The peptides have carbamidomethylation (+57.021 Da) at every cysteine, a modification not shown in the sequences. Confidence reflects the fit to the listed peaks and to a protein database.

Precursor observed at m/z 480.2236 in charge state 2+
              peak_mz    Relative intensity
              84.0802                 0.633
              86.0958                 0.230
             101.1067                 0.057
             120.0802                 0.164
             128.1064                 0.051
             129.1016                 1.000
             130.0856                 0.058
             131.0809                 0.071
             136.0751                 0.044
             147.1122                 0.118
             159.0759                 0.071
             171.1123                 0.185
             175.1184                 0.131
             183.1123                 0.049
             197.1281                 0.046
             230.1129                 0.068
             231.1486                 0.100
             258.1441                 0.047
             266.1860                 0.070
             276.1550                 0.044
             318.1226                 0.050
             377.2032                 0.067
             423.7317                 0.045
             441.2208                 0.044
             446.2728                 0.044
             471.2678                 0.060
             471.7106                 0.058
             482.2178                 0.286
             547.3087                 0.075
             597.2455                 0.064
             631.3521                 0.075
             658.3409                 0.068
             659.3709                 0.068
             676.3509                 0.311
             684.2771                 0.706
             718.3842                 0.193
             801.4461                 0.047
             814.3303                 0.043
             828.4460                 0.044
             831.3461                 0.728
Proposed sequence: KFSDFCR
Est. probability: 99%
Could also be: none
Modified residues: only the fixed ones
Theoretical neutral mass: 958.4331 Da
Bond coverage: 5 of 6
Order taken from the database: F5-C6
Ion assignments:
- immonium K-NH3, 84.0802
- a1, 101.1067
- immonium F, 120.0802
- y1, 175.1184
- y2-NH3, 318.1226
- p-NH3^2, 471.7106
- y3, 482.2178
- y4, 597.2455
- y5, 684.2771
- y6, 831.3461

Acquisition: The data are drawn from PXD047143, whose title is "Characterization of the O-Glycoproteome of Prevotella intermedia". Sample source (organism): Prevotella intermedia ATCC 25611 = DSM 20706. Sample conditions: strain: ATCC 25611. Digestion protease: trypsin. The instrument was Orbitrap Fusion Lumos, and the fragmentation method was HCD.